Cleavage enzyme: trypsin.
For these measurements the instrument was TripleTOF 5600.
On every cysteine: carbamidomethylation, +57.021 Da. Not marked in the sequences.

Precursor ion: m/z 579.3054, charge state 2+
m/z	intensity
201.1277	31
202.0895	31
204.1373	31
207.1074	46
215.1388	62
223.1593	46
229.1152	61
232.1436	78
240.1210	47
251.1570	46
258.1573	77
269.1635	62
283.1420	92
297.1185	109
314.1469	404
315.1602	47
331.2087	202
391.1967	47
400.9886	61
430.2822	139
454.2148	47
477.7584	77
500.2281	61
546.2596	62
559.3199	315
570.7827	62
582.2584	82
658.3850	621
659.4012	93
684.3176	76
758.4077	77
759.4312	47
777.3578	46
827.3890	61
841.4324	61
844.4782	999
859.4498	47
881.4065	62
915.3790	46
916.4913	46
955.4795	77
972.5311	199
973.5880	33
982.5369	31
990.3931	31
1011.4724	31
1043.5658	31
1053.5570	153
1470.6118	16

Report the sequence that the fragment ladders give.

Neutral precursor mass: 1156.596 Da, from m/z 579.3054 at charge 2+.

Stepping through the y ions from the C-terminus, beginning from water plus a proton (19.018):
y2 232.1436: +213.1258 = a mass that would fit G + R, or N + V
y3 331.2087: +99.0651 = V
y4 430.2822: +99.0735 = V
y5 559.3199: +129.0377 = E
y6 658.3850: +99.0651 = V
y7 844.4782: +186.0932 = W
y8 972.5311: +128.0529 = Q
y9 1043.5658: +71.0347 = A
Subtracting the last y ion from MH+: 114.04 = N

Take a proton (1.007) as the start and read the b series from the N-terminus:
b? 314.1469: +313.1396 = an open gap
b? 500.2281: +186.0812 = W
b? 827.3890: +327.1609 = an open gap
Spacing between the final b ion and MH+ minus water: 312.20 = a mass that would fit R + R

Result: NAQWVEVV[213.1258 Da], incomplete where a mass is shown.

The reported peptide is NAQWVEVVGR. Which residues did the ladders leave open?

Gap 213.1258 -> GR (213.123)
Calculated mass 1156.599 Da; observed 1156.596 Da.

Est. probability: 99%
Annotation: y2 232.1436 | b3-NH3 297.1185 | b3 314.1469 | y3 331.2087 | y4 430.2822 | y8-H2O++ 477.7584 | b4 500.2281 | y5 559.3199 | parent-NH3++ 570.7827 | b5-NH3 582.2584 | y6 658.3850 | b7 827.3890 | y7 844.4782 | y8 972.5311 | y9 1043.5658